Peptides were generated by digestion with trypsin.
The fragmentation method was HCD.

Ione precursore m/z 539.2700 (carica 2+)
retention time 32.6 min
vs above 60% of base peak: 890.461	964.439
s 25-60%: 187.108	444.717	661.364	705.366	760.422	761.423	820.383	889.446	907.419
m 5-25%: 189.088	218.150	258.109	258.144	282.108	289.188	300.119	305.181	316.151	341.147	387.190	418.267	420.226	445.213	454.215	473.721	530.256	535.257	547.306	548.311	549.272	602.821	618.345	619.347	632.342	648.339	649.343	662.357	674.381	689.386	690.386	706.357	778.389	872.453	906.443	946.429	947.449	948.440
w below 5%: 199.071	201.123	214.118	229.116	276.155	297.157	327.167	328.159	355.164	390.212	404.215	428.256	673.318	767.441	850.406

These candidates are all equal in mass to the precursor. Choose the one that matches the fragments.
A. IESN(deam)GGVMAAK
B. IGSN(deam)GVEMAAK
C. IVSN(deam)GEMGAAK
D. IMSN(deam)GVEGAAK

B: IGSN(deam)GVEMAAK.

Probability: 0.99
Peak labels: 201.123 y(2)-NH3 | 218.150 y(2) | 258.144 b(3) | 289.188 y(3) | 355.164 b(4)-H2O | 420.226 y(4) | 445.213 y(9)-H2O++ | 454.215 y(9)++ | 473.721 y(10)-H2O++ | 530.256 precursor-H2O++ | 549.272 y(5) | 648.339 y(6) | 705.366 y(7) | 820.383 y(8) | 907.419 y(9) | 946.429 y(10)-H2O | 964.439 y(10)